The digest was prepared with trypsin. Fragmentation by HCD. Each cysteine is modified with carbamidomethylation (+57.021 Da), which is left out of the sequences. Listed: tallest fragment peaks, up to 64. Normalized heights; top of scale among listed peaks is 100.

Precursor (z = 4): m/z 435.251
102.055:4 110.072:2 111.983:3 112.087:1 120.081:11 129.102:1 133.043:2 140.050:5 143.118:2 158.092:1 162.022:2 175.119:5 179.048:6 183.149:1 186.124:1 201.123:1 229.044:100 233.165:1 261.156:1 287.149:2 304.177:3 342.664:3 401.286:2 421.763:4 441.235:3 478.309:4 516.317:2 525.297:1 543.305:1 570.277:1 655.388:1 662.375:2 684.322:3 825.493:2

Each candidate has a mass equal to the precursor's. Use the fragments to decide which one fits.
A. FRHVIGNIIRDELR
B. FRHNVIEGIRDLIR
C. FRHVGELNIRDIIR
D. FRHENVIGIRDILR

D, sequence FRHENVIGIRDILR. Matches (b and y ions) = 4 for A, 6 for B, 5 for C and 10 for D.

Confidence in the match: almost certain, 99%
Peaks accounted for: 175.119 = y1; 401.286 = y3; 516.317 = y4; 421.763 = y7^2; 478.309 = y8^2; 304.177 = b2; 441.235 = b3; 570.277 = b4; 684.322 = b5; 342.664 = b5^2; 158.092 = y1-NH3; 655.388 = y5-NH3; 825.493 = y7-NH3; 287.149 = b2-NH3; 102.055 = imm. E; 110.072 = imm. H; 112.087 = imm. R-NH3; 120.081 = imm. F